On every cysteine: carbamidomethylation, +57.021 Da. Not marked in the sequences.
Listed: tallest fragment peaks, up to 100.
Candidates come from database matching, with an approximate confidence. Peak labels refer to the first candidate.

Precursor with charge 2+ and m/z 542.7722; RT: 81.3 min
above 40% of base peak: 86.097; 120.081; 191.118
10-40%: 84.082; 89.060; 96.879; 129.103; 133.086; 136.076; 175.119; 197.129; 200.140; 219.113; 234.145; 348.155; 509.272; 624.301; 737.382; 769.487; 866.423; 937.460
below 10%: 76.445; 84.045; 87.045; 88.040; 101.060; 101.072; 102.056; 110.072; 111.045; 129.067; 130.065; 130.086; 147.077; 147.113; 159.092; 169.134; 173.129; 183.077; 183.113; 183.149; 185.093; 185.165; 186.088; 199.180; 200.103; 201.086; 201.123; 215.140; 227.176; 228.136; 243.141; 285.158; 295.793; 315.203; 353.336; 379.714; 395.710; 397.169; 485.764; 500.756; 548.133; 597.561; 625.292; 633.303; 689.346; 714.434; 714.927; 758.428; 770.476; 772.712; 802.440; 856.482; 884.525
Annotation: 147.113 -> y1+, 234.145 -> y2+, 509.272 -> y4+, 624.301 -> y5+, 737.382 -> y6+, 866.423 -> y7+, 937.460 -> y8+, 219.113 -> b2+, 348.155 -> b3+, 129.103 -> y1-H2O+, 130.086 -> y1-NH3+, 191.118 -> a2+, 183.077 -> AE-H2O internal, 201.086 -> AE internal, 84.045 -> immonium E-H2O, 84.082 -> immonium K-NH3, 86.097 -> immonium L/I, 88.040 -> immonium D, 101.072 -> immonium Q, 102.056 -> immonium E, 120.081 -> immonium F
First choice: FAEIDFQSK
ID confidence: very strong
Modified residues: none; Chemical formula: C50H73N11O16; Precursor error: +5.7 ppm; Bond coverage: 7 of 8; Species: Saccharomyces cerevisiae; Measured neutral mass: 1083.530 Da

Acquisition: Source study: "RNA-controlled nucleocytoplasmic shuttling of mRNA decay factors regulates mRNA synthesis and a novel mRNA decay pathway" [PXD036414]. Species of origin: Saccharomyces cerevisiae. Experimental condition: treatment: anti-FLAG pull-down (bait Xrn1-FLAG); extract: SDS-PAGE in-gel tryptic digest. Protease for the digest: trypsin. Spectra were acquired by HCD fragmentation; the instrument was Q Exactive.